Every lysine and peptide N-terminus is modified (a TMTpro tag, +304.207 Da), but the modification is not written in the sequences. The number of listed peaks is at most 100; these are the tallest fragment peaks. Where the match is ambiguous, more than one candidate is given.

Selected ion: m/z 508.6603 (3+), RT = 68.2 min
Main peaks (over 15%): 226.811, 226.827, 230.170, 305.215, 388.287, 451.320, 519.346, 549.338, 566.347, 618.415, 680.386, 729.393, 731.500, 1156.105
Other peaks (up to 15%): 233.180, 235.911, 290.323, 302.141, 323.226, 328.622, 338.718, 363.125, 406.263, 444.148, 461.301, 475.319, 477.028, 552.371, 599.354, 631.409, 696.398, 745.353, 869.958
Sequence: TIVIINDK
Estimated confidence: secure
Could also be: nothing close
Chemical formula: C57[13C]14H124N12[15N]4O19 | Theoretical neutral mass: 1522.9580 Da | Bonds covered: 7 of 7 | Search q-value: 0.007 | Taxon: Bdellovibrio bacteriovorus | Observed mass: 1522.959 Da
Ions assigned:
mz,ion
305.215,tag ion
406.263,b1
451.320,y1
519.346,b2
566.347,y2
618.415,b3
680.386,y3
731.500,b4

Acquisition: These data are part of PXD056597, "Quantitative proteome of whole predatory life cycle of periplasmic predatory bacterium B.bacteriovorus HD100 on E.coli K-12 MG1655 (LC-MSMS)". Taxon: Bdellovibrio bacteriovorus HD100. Conditions of this sample: strain: HD100 and K-12 MG1655; material: cell pellet; genotype: wild type; medium: Ca/HEPES buffer. Proteins were subjected to digestion with trypsin. The measurements were made on Orbitrap Fusion Lumos.